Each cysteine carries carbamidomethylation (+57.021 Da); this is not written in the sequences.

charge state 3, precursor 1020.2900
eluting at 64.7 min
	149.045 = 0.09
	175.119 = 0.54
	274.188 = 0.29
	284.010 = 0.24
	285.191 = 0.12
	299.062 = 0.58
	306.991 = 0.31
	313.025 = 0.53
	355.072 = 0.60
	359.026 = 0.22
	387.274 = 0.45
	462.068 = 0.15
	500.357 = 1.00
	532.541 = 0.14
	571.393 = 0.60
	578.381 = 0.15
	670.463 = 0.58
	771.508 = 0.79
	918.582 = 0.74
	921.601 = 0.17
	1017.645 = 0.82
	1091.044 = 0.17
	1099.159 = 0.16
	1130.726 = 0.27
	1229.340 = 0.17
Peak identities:
ion	m/z
y1	175.119
y2	274.188
y3	387.274
y4	500.357
y5	571.393
y6	670.463
y7	771.508
y8	918.582
y9	1017.645
y10	1130.726
Rank 1: QAHVLGGTLTVAVGGVLVAALLVFTVALLVR at M+1
Certainty: high
PTMs: none; Formula: C143H245N37O36; Theoretical neutral mass: 3056.8478 Da; Intensity explained: 62%; Organism: Homo sapiens; Measured neutral mass: 3057.848 Da (M+1 peak); Order taken from the database: Q1-L21

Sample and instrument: The sample is from Homo sapiens. The data were collected using HCD fragmentation.